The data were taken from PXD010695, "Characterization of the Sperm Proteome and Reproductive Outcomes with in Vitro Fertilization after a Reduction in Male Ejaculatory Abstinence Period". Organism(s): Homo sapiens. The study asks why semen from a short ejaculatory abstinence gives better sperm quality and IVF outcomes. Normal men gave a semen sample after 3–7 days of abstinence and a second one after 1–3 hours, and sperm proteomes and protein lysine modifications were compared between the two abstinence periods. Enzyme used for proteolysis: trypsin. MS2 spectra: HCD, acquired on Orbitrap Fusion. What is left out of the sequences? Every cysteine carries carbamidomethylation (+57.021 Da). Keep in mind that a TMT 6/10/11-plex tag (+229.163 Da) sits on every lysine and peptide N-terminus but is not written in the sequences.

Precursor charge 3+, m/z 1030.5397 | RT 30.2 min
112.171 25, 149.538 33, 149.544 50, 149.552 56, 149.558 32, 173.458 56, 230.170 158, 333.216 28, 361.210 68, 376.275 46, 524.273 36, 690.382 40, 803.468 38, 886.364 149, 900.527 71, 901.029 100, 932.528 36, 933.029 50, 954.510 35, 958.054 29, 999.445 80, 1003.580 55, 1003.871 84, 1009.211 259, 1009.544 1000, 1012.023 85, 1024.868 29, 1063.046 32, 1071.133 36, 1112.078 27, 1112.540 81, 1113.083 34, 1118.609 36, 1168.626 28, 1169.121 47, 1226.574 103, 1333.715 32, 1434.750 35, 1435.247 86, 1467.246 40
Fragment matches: y1 +K at 376.275, y12^2+ at 932.528, b1 +M at 361.210, b2 +Y at 524.273, b5 +CSD at 886.364, b6 +L at 999.445, b7 +L at 1112.540, b8 +N at 1226.574, b12^2+ at 954.510, b13^2+ +D at 1012.023, b15^2+ +TV at 1112.078, b16^2+ +I at 1168.626, y4-CH4SO at 690.382, y5-CH4SO at 803.468, y7-CH4SO at 1003.580, y8-CH4SO at 1118.609, y12-CH4SO^2+ at 900.527, a1 at 333.216, precursor-CH4SO^3+ at 1009.211, precursor-NH3^3+ at 1024.868, tag ion at 230.170, y12-CH4SO^2+ isotope at 901.029, y12^2+ isotope at 933.029, b16^2+ isotope at 1169.121
Interpretation: MYCSDLLNPNLKDTVICAM(+15.99)K
ID confidence: 99%
Alternative assignments: nothing close
Mods: oxidation on M19
Molecular formula: C125[13C]12H228N29[15N]3O39S4
Monoisotopic mass: 3088.6038 Da
Precursor mass error: -2.1 ppm
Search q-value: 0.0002
From protein: Sperm acrosome membrane-associated protein 3 (SPACA3, Q8IXA5)
Protein positions: 164-183
Protein's organism: Homo sapiens
Precursor neutral mass: 3088.597 Da
Residues whose order the peaks leave open: C3-D5, P9-K12, T14-V15, C17-M19